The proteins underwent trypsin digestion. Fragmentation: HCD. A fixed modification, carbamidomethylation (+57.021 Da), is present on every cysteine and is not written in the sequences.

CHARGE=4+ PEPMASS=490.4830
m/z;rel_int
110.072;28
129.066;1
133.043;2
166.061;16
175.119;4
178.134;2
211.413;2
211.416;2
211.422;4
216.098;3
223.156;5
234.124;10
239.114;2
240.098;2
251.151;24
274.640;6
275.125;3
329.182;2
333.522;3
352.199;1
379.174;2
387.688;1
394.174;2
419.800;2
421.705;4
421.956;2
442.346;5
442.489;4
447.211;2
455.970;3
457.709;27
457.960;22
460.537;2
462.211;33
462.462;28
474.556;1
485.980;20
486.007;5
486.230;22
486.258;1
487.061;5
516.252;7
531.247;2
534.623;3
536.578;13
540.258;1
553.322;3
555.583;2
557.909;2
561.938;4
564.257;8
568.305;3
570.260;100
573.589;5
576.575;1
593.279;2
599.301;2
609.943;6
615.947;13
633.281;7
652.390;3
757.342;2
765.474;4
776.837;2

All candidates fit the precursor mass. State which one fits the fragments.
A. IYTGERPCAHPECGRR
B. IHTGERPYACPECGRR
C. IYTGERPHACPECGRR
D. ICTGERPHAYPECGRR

IHTGERPYACPECGRR, listed as B. Matches among the b and y ions: 6 for A, 11 for B, 6 for C and 5 for D.

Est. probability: 0.99
Annotated peaks: 110.072 is imm. H, 133.043 is imm. C(cam), 175.119 is y1, 223.156 is a2, 239.114 is internal HT, 251.151 is b2, 274.640 is y4^2+, 352.199 is b3, 379.174 is y6-17^2+, 387.688 is y6^2+, 462.211 is y15^4+, 462.462 is y15^4+ 13C, 474.556 is y11^3+, 485.980 is parent-18^4+, 486.230 is parent-17^4+, 531.247 is y4-17, 536.578 is y13^3+, 570.260 is y14^3+, 593.279 is b10^2+, 615.947 is y15^3+, 633.281 is y10^2+, 757.342 is y6-17